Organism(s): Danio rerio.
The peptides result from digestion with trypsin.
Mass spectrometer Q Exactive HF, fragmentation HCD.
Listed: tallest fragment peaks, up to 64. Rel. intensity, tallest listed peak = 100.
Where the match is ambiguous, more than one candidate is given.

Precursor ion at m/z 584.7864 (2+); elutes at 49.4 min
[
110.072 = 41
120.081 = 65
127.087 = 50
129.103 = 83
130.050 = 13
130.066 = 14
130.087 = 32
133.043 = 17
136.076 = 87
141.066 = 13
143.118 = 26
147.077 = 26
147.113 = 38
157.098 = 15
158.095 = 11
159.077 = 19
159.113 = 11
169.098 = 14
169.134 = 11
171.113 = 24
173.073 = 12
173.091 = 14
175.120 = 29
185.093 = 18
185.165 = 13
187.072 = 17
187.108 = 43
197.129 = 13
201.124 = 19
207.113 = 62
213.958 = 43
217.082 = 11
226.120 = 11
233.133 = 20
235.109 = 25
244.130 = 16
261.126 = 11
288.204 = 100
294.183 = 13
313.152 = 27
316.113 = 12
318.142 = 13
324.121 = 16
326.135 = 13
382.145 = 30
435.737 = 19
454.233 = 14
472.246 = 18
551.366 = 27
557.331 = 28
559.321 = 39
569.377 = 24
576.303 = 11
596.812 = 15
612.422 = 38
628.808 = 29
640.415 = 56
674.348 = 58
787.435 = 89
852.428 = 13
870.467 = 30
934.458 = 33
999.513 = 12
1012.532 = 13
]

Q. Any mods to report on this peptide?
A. Yes, the following: oxidation on M3.

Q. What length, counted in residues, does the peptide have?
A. The peptide has 10 residues.

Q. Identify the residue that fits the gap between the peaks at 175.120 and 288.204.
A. The difference is 113.084, which corresponds to leucine or isoleucine (L/I), residue mass 113.084.

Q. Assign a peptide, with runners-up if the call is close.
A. AYM[Oxidation]LDGVDIR, very high, 99%

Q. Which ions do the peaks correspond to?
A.
ion	m/z
immonium Y	136.076
y1-17	158.095
y1	175.120
a2	207.113
b2	235.109
y2	288.204
b3	382.145
y5	559.321
y6	674.348
y7	787.435
y8-64	870.467

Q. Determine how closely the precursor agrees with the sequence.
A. Taking 584.7870 as the calculated m/z, the error equals -1.0 ppm.